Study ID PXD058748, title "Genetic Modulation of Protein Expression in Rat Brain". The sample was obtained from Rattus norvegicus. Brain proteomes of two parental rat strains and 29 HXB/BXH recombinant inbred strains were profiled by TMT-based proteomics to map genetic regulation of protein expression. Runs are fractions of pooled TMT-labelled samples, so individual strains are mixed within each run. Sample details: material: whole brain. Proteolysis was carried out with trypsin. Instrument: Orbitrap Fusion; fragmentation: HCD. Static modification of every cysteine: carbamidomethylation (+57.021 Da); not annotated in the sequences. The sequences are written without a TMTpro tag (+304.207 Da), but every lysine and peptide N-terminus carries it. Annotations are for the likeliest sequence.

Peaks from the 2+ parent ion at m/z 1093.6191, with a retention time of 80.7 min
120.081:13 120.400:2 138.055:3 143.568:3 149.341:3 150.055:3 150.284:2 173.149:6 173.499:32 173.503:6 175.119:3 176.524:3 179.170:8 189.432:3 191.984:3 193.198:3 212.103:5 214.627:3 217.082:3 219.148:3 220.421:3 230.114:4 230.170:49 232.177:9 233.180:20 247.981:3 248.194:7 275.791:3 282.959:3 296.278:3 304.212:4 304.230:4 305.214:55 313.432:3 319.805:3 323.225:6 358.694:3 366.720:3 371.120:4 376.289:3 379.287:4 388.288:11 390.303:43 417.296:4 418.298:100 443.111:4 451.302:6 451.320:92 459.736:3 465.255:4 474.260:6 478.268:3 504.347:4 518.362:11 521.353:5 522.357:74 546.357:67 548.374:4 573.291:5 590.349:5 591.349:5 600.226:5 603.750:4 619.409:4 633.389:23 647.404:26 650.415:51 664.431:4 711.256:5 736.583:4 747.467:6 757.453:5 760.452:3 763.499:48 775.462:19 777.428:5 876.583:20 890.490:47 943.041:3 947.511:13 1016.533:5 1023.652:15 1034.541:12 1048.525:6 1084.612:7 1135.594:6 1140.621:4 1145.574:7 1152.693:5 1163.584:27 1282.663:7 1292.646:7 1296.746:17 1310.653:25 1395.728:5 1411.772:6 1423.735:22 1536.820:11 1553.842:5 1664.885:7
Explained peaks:
418.298	b1
451.320	y1
522.357	y2
546.357	b2
305.214	whole tag
650.415	y3
763.499	y4
890.490	b5
390.303	a1
1163.584	b8
647.404	b3
1310.653	b9
633.389	y3-NH3
1423.735	b10
876.583	y5
775.462	b4
1296.746	y9
1023.652	y6
947.511	b6
120.081	imm. F
1034.541	b7
518.362	a2
1536.820	b11
1282.663	a9
1084.612	parent-H2O++
1292.646	b9-H2O
1664.885	b12
1145.574	b8-H2O
1411.772	y10
747.467	a4
1135.594	a8
1152.693	y7
1016.533	b7-H2O
757.453	b4-H2O
212.103	int(QT-H2O)
619.409	a3
230.114	int(QT)
504.347	y2-H2O
217.082	int(SE)
Likeliest peptide: LQTQDGSEFLLQAK
How sure: near certain
Calculated mass: 2185.2240 Da; Error: -0.2 ppm; Matched intensity: 73%; Precursor neutral mass: 2185.224 Da; Order not shown by the fragments: none